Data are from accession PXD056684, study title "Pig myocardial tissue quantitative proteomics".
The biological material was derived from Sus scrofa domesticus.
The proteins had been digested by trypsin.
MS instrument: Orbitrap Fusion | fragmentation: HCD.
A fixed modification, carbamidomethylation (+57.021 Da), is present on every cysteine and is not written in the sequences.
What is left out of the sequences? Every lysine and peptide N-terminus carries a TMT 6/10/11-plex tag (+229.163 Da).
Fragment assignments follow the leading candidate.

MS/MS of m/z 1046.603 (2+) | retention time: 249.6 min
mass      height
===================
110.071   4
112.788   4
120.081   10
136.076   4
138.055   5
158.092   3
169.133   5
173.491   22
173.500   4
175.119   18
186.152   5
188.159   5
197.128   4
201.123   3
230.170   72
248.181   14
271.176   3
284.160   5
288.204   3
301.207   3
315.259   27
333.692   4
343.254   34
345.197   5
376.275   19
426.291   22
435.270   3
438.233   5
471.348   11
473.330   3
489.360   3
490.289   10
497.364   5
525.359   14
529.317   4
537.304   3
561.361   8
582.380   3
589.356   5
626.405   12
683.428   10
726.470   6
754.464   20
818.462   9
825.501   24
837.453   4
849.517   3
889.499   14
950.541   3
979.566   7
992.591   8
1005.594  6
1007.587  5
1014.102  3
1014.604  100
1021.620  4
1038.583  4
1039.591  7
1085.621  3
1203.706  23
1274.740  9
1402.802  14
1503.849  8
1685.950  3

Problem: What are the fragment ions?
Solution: y1 at 175.119 | y2 at 288.204 | y3 at 435.270 | y7 at 849.517 | y9 at 1007.587 | y11 at 1203.706 | y12 at 1274.740 | y14 at 1402.802 | y15 at 1503.849 | b1 at 343.254 | b2 at 490.289 | b3 at 589.356 | b6 at 818.462 | b7 at 889.499 | b9 at 1085.621 | y1-NH3 at 158.092 | y2-NH3 at 271.176 | y17-CH4SO at 1685.950 | b2-CH4SO at 426.291 | b3-CH4SO at 525.359 | b4-CH4SO at 626.405 | b5-CH4SO at 683.428 | b6-CH4SO at 754.464 | b7-CH4SO at 825.501 | b9-CH4SO at 1021.620 | a1 at 315.259 | a3 at 561.361 | precursor-CH4SO^2+ at 1014.604 | int PVS at 284.160 | imm. F at 120.081 | intact tag at 230.170

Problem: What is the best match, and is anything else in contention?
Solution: LM[+15.9949]VTGAAPVSATVLTFLR
Est. probability: 99%
Lower-ranked matches: nothing close